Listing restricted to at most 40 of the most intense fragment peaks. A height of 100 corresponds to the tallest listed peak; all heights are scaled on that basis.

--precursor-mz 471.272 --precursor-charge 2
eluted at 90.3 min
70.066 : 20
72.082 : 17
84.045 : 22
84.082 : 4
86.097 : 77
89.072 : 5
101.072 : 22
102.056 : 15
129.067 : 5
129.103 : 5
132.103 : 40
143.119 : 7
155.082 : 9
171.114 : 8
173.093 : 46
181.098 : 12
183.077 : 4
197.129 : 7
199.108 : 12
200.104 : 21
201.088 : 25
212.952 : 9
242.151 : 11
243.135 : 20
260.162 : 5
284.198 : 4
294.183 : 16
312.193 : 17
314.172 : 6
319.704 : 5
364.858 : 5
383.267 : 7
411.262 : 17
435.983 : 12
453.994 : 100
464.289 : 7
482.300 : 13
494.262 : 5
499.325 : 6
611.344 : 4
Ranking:
1. AEPTIVAQL, near certain, 99%
PTMs: none
Chemical formula: C42H72N10O14
Monoisotopic mass: 940.5229 Da
Matched intensity: 71%
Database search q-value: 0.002
Protein: Thiamine-triphosphatase (THTPA, Q9BU02)
Location: 84-92
Species: Homo sapiens
Neutral mass: 940.529 Da
Residues whose order the peaks leave open: A1-E2, P3-V6
Interpreted peaks: 132.10 y1 | 260.16 y2 | 201.09 b2 | 611.34 b6 | 242.15 y2-H2O | 243.14 y2-NH3 | 314.17 y3-NH3 | 183.08 b2-H2O | 494.26 b5-H2O | 173.09 a2 | 143.12 int. VA-CO | 171.11 int. VA | 181.10 int. PT-H2O | 199.11 int. PT | 200.10 int. AQ | 284.20 int. IVA | 294.18 int. PTI-H2O | 312.19 int. PTI | 411.26 int. PTIV | 482.30 int. PTIVA | 70.07 imm P | 72.08 imm V | 84.05 imm E-H2O | 86.10 imm L/I | 101.07 imm Q | 102.06 imm E

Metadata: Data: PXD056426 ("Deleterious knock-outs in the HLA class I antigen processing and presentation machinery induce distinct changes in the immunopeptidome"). The analysed material came from Homo sapiens. Which protease was used? None; the peptides were measured undigested. Acquired on Q Exactive HF with HCD.